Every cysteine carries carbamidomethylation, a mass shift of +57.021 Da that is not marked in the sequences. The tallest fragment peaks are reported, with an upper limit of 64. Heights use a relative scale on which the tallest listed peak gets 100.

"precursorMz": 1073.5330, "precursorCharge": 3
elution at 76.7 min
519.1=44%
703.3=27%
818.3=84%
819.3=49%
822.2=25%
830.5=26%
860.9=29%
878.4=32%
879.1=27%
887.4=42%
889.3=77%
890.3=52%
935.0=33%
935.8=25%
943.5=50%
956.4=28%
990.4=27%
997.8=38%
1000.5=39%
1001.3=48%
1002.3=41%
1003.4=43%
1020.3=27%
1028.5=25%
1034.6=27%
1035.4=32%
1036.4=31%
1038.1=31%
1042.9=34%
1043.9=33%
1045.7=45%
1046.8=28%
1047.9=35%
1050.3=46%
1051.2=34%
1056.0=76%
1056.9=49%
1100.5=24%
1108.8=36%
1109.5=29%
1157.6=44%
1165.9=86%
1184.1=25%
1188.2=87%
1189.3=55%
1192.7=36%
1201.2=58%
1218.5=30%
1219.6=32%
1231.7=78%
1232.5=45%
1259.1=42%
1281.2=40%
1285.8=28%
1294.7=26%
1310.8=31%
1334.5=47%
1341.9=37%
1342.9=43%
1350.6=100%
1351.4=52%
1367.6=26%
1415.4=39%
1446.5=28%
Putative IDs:
1) NQQVHTNGPVLDDQILLDSEIADAIENEK | very likely, 90%
Mods: none; Matched intensity: 35%; Bonds covered: 11 of 28; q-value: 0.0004
Fragment annotation:
519.1=44% y4
703.3=27% y6
818.3=84% y7
819.3=49% y7 isotope
822.2=25% b7
830.5=26% b15^2+
860.9=29% n/a
878.4=32% n/a
879.1=27% n/a
887.4=42% n/a
889.3=77% y8
890.3=52% y8 isotope
935.0=33% n/a
935.8=25% n/a
943.5=50% b17^2+
956.4=28% n/a
990.4=27% n/a
997.8=38% n/a
1000.5=39% n/a
1001.3=48% b18^2+
1002.3=41% n/a
1003.4=43% n/a
1020.3=27% n/a
1028.5=25% n/a
1034.6=27% n/a
1035.4=32% n/a
1036.4=31% n/a
1038.1=31% n/a
1042.9=34% n/a
1043.9=33% n/a
1045.7=45% n/a
1046.8=28% n/a
1047.9=35% n/a
1050.3=46% n/a
1051.2=34% n/a
1056.0=76% n/a
1056.9=49% n/a
1100.5=24% b20-NH3^2+ or b20-H2O^2+
1108.8=36% n/a
1109.5=29% b20^2+
1157.6=44% n/a
1165.9=86% b21^2+
1184.1=25% n/a
1188.2=87% n/a
1189.3=55% n/a
1192.7=36% n/a
1201.2=58% b22^2+
1218.5=30% y11
1219.6=32% n/a
1231.7=78% n/a
1232.5=45% n/a
1259.1=42% b23^2+
1281.2=40% n/a
1285.8=28% n/a
1294.7=26% n/a
1310.8=31% n/a
1334.5=47% n/a
1341.9=37% n/a
1342.9=43% n/a
1350.6=100% b25^2+
1351.4=52% n/a
1367.6=26% n/a
1415.4=39% b26^2+
1446.5=28% y13

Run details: The protease here was trypsin. MS2 fragmentation method: CID. The fragment scans are low resolution (about ±0.5 m/z).